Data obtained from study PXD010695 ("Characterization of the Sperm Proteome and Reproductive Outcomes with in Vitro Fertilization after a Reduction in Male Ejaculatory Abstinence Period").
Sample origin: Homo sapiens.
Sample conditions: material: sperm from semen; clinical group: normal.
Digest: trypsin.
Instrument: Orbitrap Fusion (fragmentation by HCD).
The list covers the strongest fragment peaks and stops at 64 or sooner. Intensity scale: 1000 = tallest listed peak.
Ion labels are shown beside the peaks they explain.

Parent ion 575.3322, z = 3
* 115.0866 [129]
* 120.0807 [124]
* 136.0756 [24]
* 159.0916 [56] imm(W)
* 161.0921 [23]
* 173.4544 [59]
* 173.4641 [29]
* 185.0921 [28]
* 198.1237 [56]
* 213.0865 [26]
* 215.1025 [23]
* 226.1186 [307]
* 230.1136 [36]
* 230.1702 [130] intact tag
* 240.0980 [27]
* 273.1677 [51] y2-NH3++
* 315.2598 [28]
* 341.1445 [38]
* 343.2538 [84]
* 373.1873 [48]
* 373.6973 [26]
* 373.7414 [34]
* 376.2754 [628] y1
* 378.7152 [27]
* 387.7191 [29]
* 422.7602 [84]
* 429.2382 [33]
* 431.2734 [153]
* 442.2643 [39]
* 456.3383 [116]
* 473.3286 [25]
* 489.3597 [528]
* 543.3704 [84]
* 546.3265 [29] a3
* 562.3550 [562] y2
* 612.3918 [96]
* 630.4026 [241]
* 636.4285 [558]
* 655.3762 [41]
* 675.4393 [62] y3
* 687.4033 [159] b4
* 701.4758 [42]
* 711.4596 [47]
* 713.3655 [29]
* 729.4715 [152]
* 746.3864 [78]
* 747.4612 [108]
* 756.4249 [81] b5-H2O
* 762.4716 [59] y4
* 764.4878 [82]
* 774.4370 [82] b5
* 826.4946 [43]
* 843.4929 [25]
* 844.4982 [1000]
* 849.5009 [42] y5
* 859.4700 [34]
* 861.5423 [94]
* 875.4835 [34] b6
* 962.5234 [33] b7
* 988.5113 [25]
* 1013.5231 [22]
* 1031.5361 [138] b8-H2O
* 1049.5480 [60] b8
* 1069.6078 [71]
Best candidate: (+229.16)-TGWISTSSIWK(+229.16)
Probability: 99%
Modified residues: a TMT 6/10/11-plex tag on the N-terminus and a TMT 6/10/11-plex tag on K11; Matched intensity: 30%; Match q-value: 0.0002; Observed mass: 1722.975 Da